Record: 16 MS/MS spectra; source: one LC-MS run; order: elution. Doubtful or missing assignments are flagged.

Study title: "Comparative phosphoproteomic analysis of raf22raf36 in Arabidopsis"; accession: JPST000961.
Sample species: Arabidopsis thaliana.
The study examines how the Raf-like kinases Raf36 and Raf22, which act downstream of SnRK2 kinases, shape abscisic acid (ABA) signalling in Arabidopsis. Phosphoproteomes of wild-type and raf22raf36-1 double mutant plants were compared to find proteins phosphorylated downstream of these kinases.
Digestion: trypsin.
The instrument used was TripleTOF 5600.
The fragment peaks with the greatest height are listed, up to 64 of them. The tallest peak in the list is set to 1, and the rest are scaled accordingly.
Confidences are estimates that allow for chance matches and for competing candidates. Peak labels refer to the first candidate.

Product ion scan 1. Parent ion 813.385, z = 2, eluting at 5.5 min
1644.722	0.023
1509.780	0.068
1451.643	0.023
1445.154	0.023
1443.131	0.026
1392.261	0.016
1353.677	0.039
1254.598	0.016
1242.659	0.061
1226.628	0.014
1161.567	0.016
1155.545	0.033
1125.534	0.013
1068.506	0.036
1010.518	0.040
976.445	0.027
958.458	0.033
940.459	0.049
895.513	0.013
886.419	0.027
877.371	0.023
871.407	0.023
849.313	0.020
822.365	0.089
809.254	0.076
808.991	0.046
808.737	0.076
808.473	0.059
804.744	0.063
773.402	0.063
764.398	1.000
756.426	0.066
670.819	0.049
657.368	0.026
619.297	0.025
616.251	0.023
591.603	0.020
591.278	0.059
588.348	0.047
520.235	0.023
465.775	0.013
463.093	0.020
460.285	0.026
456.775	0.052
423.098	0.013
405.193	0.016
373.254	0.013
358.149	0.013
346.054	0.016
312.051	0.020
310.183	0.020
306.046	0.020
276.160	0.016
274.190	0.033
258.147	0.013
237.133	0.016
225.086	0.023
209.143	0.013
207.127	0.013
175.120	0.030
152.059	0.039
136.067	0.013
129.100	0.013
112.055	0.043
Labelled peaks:
- 175.120: y1
- 274.190: y2
- 373.254: y3
- 460.285: y4
- 588.348: y5
- 1010.518: y8
- 1125.534: y9
- 670.819: y11²⁺
- 616.251: b6
- 1451.643: b13
- 657.368: y6-H3PO4
- 756.426: y7-H3PO4
- 456.775: y8-H3PO4²⁺
- 1242.659: y11-H3PO4
- 940.459: b9-H3PO4
- 1068.506: b10-H3PO4
- 1155.545: b11-H3PO4
- 1254.598: b12-H3PO4
- 1353.677: b13-H3PO4
- 258.147: a3
- 764.398: precursor-H3PO4²⁺
Matches:
1. LGDSQDRVS[Phospho]QSVVR: 98%

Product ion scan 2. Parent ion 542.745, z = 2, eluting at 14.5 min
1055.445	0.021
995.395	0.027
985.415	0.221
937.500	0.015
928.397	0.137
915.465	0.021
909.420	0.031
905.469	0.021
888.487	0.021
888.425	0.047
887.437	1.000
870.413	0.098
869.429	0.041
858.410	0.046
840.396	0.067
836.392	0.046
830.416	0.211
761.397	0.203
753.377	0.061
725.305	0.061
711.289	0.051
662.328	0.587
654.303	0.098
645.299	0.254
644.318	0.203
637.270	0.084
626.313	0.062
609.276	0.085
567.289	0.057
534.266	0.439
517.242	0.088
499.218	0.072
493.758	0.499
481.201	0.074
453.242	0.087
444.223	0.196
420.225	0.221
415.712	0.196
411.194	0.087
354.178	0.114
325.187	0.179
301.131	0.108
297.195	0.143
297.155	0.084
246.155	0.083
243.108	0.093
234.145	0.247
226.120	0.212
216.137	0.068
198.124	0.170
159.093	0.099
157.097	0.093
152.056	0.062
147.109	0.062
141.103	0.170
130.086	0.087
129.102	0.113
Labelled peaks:
- 234.145: y2
- 420.225: y3
- 534.266: y4
- 662.328: y5
- 761.397: y6
- 928.397: y7
- 985.415: y8
- 157.097: b2
- 130.086: y1-NH3
- 216.137: y2-H2O
- 517.242: y4-NH3
- 644.318: y5-H2O
- 645.299: y5-NH3
- 830.416: y7-H3PO4
- 415.712: y7-H3PO4²⁺
- 887.437: y8-H3PO4
- 444.223: y8-H3PO4²⁺
- 226.120: b3-H3PO4
- 325.187: b4-H3PO4
- 453.242: b5-H3PO4
- 567.289: b6-H3PO4
- 753.377: b7-H3PO4
- 840.396: b8-H3PO4
- 129.102: a2
- 493.758: precursor-H3PO4²⁺
- 243.108: internal-QN
- 301.131: internal-NW
- 159.093: imm. W
Matches:
1. VGS[Phospho]VQNWSK: 99%

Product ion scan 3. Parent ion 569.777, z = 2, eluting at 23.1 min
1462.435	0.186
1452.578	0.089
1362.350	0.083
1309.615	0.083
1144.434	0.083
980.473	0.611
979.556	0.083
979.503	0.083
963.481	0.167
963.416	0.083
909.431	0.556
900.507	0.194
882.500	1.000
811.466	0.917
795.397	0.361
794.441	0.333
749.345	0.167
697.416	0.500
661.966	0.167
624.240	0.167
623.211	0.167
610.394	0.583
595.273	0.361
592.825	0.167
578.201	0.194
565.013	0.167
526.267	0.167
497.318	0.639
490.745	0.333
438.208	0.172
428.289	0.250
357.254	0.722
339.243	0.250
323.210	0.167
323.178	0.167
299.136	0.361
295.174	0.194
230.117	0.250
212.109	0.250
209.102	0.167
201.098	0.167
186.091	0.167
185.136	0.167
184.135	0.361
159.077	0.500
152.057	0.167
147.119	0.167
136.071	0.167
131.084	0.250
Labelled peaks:
- 357.254: y3
- 428.289: y4
- 795.397: y7
- 909.431: y8
- 980.473: y9
- 490.745: y9²⁺
- 159.077: b2
- 230.117: b3
- 497.318: y5-H3PO4
- 610.394: y6-H3PO4
- 697.416: y7-H3PO4
- 811.466: y8-H3PO4
- 882.500: y9-H3PO4
- 526.267: b6-H2O
- 131.084: a2
Matches:
1. ASANSLS[Phospho]APIK: 99%

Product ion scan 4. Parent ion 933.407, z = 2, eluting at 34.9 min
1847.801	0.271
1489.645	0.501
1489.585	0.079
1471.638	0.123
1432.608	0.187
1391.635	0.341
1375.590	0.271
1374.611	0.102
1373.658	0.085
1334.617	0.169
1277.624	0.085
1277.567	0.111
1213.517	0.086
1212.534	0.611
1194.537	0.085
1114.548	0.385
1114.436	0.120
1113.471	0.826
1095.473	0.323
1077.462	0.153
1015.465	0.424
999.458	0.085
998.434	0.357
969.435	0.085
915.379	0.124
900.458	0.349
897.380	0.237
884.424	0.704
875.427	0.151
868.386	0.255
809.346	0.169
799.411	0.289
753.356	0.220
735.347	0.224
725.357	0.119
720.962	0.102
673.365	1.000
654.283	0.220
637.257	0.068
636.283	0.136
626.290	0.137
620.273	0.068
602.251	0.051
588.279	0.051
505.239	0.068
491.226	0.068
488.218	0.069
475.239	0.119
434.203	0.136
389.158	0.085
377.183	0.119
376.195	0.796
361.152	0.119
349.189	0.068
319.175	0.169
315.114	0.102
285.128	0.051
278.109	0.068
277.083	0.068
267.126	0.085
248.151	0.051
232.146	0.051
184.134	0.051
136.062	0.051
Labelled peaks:
- 319.175: y3
- 376.195: y4
- 673.365: y7
- 897.380: y9
- 998.434: y10
- 1113.471: y11
- 1212.534: y12
- 1375.590: y13
- 1432.608: y14
- 1489.645: y15
- 809.346: y16²⁺
- 377.183: b3
- 434.203: b4
- 491.226: b5
- 654.283: b6
- 753.356: b7
- 868.386: b8
- 969.435: b9
- 799.411: y9-H3PO4
- 900.458: y10-H3PO4
- 1015.465: y11-H3PO4
- 1114.548: y12-H3PO4
- 1194.537: y12-H2O
- 1277.624: y13-H3PO4
- 1334.617: y14-H3PO4
- 1391.635: y15-H3PO4
- 1471.638: y15-H2O
- 636.283: b6-H2O
- 637.257: b6-NH3
- 735.347: b7-H2O
- 1095.473: b11-H3PO4
- 349.189: a3
- 884.424: precursor-H3PO4²⁺
Matches:
1. FTQGGYVDTGS[Phospho]PTVGSGR: 99%

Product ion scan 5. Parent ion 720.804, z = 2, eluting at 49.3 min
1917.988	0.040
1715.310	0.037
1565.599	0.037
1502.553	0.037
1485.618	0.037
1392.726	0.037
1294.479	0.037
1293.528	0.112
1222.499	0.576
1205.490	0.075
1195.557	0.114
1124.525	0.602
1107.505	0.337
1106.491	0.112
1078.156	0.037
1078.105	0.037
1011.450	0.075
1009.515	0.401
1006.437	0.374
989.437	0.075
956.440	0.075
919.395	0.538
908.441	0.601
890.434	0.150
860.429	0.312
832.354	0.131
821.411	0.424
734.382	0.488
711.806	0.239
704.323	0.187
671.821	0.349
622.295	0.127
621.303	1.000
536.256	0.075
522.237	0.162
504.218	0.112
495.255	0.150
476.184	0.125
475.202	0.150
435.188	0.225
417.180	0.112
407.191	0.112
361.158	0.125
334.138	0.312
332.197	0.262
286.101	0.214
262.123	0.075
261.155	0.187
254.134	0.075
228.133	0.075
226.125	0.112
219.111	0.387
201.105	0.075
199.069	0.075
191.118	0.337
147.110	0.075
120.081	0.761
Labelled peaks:
- 147.110: y1
- 261.155: y2
- 332.197: y3
- 495.255: y4
- 832.354: y7
- 919.395: y8
- 1006.437: y9
- 1222.499: y11
- 1293.528: y12
- 219.111: b2
- 334.138: b3
- 435.188: b4
- 1294.479: b12
- 621.303: y6-H3PO4
- 734.382: y7-H3PO4
- 821.411: y8-H3PO4
- 908.441: y9-H3PO4
- 1124.525: y11-H3PO4
- 1205.490: y11-NH3
- 1195.557: y12-H3PO4
- 201.105: b2-H2O
- 417.180: b4-H2O
- 504.218: b5-H2O
- 704.323: b7-H2O
- 1011.450: b10-H3PO4
- 191.118: a2
- 407.191: a4
- 671.821: precursor-H3PO4²⁺
- 711.806: precursor-H2O²⁺
- 120.081: imm. F
Matches:
1. FADTSSLGS[Phospho]YANK: 99%

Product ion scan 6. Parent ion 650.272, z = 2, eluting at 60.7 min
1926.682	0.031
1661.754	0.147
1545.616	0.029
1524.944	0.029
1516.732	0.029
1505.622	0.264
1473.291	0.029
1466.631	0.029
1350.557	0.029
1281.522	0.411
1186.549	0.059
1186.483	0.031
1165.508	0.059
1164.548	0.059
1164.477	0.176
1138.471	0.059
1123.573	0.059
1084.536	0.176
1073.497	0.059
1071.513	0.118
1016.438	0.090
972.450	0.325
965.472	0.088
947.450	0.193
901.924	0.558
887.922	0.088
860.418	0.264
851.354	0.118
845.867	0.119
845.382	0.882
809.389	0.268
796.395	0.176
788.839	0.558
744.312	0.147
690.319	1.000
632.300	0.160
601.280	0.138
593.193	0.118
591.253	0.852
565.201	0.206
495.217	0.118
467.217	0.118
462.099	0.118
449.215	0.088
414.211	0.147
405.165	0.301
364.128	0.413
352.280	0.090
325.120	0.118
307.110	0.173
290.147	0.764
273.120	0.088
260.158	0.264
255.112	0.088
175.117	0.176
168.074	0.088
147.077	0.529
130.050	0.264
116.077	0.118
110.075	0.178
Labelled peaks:
- 175.117: y1
- 290.147: y2
- 405.165: y3
- 591.253: y4
- 690.319: y5
- 860.418: y7
- 947.450: y8
- 273.120: y2-NH3
- 1073.497: y10-H3PO4
- 168.074: b2-H2O
- 255.112: b3-H3PO4
- 593.193: b6-NH3
- 601.280: precursor-H3PO4²⁺
Matches:
1. QGS[Phospho]SGIVWDDR: 95%

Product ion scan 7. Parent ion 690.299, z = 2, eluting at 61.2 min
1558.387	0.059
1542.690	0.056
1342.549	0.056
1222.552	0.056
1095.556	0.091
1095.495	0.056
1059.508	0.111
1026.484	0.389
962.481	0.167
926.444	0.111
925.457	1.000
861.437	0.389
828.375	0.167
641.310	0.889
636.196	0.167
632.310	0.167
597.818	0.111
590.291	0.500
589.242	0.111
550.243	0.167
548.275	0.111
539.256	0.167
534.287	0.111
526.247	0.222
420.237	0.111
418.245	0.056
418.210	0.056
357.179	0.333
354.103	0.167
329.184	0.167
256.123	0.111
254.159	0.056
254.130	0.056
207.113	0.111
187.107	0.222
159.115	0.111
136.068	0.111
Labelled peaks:
- 420.237: y4
- 534.287: y5
- 828.375: y7
- 925.457: y8
- 1026.484: y9
- 187.107: b2
- 354.103: b3
- 861.437: y8-CH4SO
- 1095.495: y10-H3PO4
- 256.123: b3-H3PO4
- 357.179: b4-H3PO4
- 159.115: a2
- 641.310: precursor-H3PO4²⁺
Matches:
1. SVS[Phospho]TPFM[Oxidation]NTTAK: 75%
2. S[Phospho]VSTPFM[Oxidation]NTTAK: 10%
The site of the modification is ambiguous.

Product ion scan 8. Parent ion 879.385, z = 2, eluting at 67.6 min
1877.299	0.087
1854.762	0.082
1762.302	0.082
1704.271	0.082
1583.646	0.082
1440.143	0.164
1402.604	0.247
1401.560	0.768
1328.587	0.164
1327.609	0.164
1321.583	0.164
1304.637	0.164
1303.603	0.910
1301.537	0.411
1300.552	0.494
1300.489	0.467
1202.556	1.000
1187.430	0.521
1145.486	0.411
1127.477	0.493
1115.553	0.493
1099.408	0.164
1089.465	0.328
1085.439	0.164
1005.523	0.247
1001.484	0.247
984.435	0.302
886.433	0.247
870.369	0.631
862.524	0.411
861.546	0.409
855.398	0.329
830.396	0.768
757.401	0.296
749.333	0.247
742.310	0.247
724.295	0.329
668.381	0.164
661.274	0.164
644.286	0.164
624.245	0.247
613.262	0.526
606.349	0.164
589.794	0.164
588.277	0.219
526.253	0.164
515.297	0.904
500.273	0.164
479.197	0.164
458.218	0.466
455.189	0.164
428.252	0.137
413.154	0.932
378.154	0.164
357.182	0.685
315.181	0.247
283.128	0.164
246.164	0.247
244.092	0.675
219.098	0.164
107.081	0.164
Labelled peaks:
- 413.154: y3
- 613.262: y5
- 742.310: y6
- 855.398: y7
- 984.435: y8
- 1300.552: y11
- 244.092: b3
- 357.182: b4
- 458.218: b5
- 1145.486: b11
- 1583.646: b15
- 315.181: y3-H3PO4
- 515.297: y5-H3PO4
- 724.295: y6-H2O
- 1001.484: y9-H3PO4
- 1115.553: y10-H3PO4
- 1202.556: y11-H3PO4
- 1303.603: y12-H3PO4
- 749.333: y13-NH3²⁺
- 1127.477: b11-H2O
- 1327.609: b13-H2O
- 1328.587: b13-NH3
- 830.396: precursor-H3PO4²⁺
- 870.369: precursor-H2O²⁺
Matches:
1. DGALTSNDELESIS[Phospho]AR: 95%

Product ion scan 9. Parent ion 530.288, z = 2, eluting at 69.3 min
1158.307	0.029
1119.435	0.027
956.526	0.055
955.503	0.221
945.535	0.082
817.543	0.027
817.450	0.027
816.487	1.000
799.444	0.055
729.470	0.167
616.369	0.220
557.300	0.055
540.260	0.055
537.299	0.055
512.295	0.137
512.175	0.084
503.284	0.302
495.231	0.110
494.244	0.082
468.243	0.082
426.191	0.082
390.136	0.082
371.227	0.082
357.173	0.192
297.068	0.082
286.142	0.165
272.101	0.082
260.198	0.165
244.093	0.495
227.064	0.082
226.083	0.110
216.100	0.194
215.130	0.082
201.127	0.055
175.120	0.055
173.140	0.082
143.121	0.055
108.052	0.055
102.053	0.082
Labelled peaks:
- 260.198: y2
- 503.284: y4
- 616.369: y5
- 816.487: y7
- 945.535: y8
- 244.093: b2
- 557.300: b5
- 371.227: y3-H2O
- 226.083: b2-H2O
- 227.064: b2-NH3
- 216.100: a2
Matches:
1. NESLINELK: 99%

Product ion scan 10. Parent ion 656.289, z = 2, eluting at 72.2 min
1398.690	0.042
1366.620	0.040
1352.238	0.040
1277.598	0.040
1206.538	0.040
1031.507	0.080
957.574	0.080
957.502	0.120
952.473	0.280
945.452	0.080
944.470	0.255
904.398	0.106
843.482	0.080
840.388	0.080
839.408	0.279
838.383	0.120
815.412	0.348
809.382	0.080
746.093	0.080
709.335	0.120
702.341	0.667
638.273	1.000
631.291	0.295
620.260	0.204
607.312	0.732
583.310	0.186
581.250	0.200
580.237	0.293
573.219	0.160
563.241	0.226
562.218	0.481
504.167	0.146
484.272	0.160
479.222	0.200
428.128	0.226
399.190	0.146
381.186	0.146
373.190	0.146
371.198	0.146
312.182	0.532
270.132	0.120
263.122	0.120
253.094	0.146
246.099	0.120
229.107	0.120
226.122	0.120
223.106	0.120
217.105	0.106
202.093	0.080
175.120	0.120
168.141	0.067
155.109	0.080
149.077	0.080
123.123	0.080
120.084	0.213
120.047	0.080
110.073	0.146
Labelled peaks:
- 175.120: y1
- 312.182: y2
- 631.291: y5
- 702.341: y6
- 815.412: y7
- 944.470: y8
- 1031.507: y9
- 399.190: b4-H3PO4
- 583.310: b6-H3PO4
- 253.094: a2
- 607.312: precursor-H3PO4²⁺
- 110.073: imm. H
- 120.084: imm. F
Matches:
1. S[Phospho]LSEIAFGDHR: 98%

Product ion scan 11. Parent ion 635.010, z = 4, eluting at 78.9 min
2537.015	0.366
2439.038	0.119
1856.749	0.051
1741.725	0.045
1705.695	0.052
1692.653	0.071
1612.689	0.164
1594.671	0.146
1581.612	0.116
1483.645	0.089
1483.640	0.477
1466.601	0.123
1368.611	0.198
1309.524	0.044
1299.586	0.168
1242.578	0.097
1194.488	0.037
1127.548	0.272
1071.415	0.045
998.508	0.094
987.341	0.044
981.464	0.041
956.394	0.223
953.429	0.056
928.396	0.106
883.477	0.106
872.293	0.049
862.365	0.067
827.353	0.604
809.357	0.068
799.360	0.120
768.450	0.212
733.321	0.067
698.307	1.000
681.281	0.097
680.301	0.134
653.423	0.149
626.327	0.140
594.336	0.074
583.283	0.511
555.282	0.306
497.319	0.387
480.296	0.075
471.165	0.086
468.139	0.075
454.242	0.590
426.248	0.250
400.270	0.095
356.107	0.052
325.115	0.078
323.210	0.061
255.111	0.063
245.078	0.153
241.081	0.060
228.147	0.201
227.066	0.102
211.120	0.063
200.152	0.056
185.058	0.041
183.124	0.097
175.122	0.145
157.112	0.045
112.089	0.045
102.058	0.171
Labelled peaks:
- 175.122: y1
- 400.270: y3
- 497.319: y4
- 653.423: y5
- 768.450: y6
- 883.477: y7
- 998.508: y8
- 1127.548: y9
- 1242.578: y10
- 1299.586: y11
- 1466.601: y12
- 1581.612: y13
- 228.147: b2
- 454.242: b4
- 583.283: b5
- 698.307: b6
- 827.353: b7
- 956.394: b8
- 1071.415: b9
- 480.296: y4-NH3
- 981.464: y8-NH3
- 1368.611: y12-H3PO4
- 1483.640: y13-H3PO4
- 1612.689: y14-H3PO4
- 1692.653: y14-H2O
- 1741.725: y15-H3PO4
- 1856.749: y16-H3PO4
- 211.120: b2-NH3
- 680.301: b6-H2O
- 681.281: b6-NH3
- 809.357: b7-H2O
- 200.152: a2
- 426.248: a4
- 799.360: a7
- 2537.015: precursor
- 227.066: internal-ED-H2O
- 245.078: internal-ED
- 323.210: internal-PPK
- 112.089: imm. R-NH3
Matches:
1. RAPEEDEEDS[Phospho]GDEDDDRPPKR: 99%

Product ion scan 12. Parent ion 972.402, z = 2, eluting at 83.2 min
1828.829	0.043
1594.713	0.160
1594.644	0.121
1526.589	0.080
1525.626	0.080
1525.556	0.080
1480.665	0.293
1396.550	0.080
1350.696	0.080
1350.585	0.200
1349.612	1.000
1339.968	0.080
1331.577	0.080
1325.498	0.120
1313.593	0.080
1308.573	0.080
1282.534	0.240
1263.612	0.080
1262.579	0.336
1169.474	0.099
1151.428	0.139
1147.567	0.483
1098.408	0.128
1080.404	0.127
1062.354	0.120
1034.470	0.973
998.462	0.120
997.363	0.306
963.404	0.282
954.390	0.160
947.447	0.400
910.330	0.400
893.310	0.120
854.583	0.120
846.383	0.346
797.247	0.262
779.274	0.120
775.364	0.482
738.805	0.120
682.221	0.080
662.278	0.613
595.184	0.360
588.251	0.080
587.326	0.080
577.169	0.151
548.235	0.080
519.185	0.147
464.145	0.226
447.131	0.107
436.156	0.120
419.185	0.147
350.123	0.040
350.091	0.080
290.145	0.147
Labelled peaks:
- 290.145: y2
- 419.185: y3
- 548.235: y4
- 662.278: y5
- 775.364: y6
- 846.383: y7
- 947.447: y8
- 1034.470: y9
- 1147.567: y10
- 1262.579: y11
- 1349.612: y12
- 1480.665: y13
- 1594.713: y14
- 464.145: b4
- 595.184: b5
- 682.221: b6
- 797.247: b7
- 910.330: b8
- 997.363: b9
- 1098.408: b10
- 1282.534: b12
- 1396.550: b13
- 1525.626: b14
- 577.169: b5-H2O
- 893.310: b8-NH3
- 1080.404: b10-H2O
- 1151.428: b11-H2O
- 963.404: precursor-H2O²⁺
Matches:
1. DSM[Oxidation]NMSDLSTALNEEDR: 99%

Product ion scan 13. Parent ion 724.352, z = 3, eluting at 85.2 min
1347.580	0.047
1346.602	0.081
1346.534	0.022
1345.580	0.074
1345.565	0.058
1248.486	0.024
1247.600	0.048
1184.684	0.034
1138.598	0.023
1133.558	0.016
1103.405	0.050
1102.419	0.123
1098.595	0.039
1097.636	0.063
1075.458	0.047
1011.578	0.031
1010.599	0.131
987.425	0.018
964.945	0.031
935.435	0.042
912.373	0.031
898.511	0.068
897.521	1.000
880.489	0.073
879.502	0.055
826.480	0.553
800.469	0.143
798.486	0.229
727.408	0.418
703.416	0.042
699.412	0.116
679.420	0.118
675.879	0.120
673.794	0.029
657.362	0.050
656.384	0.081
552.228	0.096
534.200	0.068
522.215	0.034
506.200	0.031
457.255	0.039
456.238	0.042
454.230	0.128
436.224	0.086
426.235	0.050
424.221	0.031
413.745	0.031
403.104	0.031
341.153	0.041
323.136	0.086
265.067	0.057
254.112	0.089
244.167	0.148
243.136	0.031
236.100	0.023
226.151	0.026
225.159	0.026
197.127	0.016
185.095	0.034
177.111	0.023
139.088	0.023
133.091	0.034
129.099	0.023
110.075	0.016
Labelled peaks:
- 244.167: y2
- 657.362: y6
- 1345.565: y12
- 656.384: b6
- 727.408: b7
- 826.480: b8
- 413.745: b8²⁺
- 1247.600: y12-H3PO4
- 798.486: a8
- 454.230: internal-QLDP
Matches:
1. GRLELSAVPSSYS[Phospho]SGQLDPK: 35%
2. GRLELSAVPSSYSS[Phospho]GQLDPK: 20%
3. GRLELSAVPSS[Phospho]YSSGQLDPK: 15%
4. GRLELSAVPS[Phospho]SYSSGQLDPK: 10%
The site of the modification is ambiguous.

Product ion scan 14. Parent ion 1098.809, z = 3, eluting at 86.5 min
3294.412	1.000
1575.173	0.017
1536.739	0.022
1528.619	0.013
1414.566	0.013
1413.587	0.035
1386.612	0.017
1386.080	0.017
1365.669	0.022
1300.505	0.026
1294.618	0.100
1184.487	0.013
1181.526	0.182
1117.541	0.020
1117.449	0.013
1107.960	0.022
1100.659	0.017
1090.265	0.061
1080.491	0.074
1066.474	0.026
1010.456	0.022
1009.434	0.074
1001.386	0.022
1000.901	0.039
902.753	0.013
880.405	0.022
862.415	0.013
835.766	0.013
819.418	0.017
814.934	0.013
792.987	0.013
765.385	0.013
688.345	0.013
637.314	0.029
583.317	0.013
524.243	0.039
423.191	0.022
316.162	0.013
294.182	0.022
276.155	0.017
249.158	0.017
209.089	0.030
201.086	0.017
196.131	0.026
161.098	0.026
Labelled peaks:
- 276.155: y2
- 423.191: y3
- 524.243: y4
- 637.314: y5
- 765.385: y6
- 880.405: y7
- 1009.434: y8
- 1080.491: y9
- 1181.526: y10
- 1294.618: y11
- 1365.669: y12
- 1536.739: y14
- 1300.505: b11
- 1413.587: b12
- 1528.619: b13
- 1000.901: b18²⁺
- 1107.960: b20²⁺
- 1386.080: b25²⁺
- 1117.541: y10-CH4SO
- 3294.412: precursor
Matches:
1. IDES[Phospho]DKTSTENIDETGNALTAEDQLTM[Oxidation]EK: 35%
2. IDESDKTS[Phospho]TENIDETGNALTAEDQLTM[Oxidation]EK: 30%
3. IDESDKT[Phospho]STENIDETGNALTAEDQLTM[Oxidation]EK: 20%
4. IDESDKTST[Phospho]ENIDETGNALTAEDQLTM[Oxidation]EK: 15%
The site of the modification is ambiguous.

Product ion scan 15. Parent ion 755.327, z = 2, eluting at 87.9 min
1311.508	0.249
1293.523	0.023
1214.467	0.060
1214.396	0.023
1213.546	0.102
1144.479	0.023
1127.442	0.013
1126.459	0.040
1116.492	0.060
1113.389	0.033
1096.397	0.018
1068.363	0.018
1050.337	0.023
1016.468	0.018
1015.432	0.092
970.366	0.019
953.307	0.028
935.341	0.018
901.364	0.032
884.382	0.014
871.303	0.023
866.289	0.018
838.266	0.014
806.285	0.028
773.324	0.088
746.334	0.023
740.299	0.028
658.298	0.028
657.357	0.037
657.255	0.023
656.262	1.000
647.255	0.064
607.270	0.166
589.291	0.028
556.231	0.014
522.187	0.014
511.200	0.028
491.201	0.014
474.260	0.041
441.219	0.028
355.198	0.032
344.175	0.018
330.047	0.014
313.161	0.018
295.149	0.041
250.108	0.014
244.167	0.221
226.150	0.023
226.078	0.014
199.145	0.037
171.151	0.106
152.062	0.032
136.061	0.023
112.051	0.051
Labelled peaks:
- 244.167: y2
- 474.260: y4
- 589.291: y5
- 871.303: y7
- 1113.389: y9
- 1214.467: y10
- 1311.508: y11
- 656.262: y11²⁺
- 199.145: b2
- 355.198: y3-H2O
- 658.298: y6-H3PO4
- 773.324: y7-H3PO4
- 1015.432: y9-H3PO4
- 1096.397: y9-NH3
- 1116.492: y10-H3PO4
- 1213.546: y11-H3PO4
- 1293.523: y11-H2O
- 607.270: y11-H3PO4²⁺
- 647.255: y11-H2O²⁺
- 171.151: a2
- 746.334: precursor-H2O²⁺
Matches:
1. VVPTNQDS[Phospho]DTEPK: 98%

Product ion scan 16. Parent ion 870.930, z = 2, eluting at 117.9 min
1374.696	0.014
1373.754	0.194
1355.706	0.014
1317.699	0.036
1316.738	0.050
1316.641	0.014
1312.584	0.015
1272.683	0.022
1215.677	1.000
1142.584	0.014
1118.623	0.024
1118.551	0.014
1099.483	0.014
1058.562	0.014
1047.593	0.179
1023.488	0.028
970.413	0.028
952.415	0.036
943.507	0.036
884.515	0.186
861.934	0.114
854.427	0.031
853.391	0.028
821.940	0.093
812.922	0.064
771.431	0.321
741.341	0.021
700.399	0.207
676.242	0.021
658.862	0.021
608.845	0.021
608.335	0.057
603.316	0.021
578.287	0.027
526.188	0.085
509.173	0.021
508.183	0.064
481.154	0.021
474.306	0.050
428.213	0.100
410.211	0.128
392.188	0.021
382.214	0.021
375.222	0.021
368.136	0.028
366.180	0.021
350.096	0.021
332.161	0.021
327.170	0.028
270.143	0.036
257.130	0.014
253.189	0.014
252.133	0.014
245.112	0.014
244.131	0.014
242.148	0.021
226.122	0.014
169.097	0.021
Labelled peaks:
- 474.306: y4
- 700.399: y6
- 771.431: y7
- 884.515: y8
- 1047.593: y9
- 1118.623: y10
- 1215.677: y11
- 608.335: y11²⁺
- 1316.738: y12
- 658.862: y12²⁺
- 1373.754: y13
- 526.188: b5
- 970.413: b9
- 1355.706: y13-H2O
- 270.143: b3-H3PO4
- 327.170: b4-H3PO4
- 428.213: b5-H3PO4
- 508.183: b5-H2O
- 952.415: b9-H2O
- 943.507: b10-H3PO4
- 821.940: precursor-H3PO4²⁺
- 861.934: precursor-H2O²⁺
- 169.097: internal-PA
- 332.161: internal-PAY
Matches:
1. S[Phospho]TVGTPAYIAPEVLSR: 65%
2. ST[Phospho]VGTPAYIAPEVLSR: 35%
The site of the modification is ambiguous.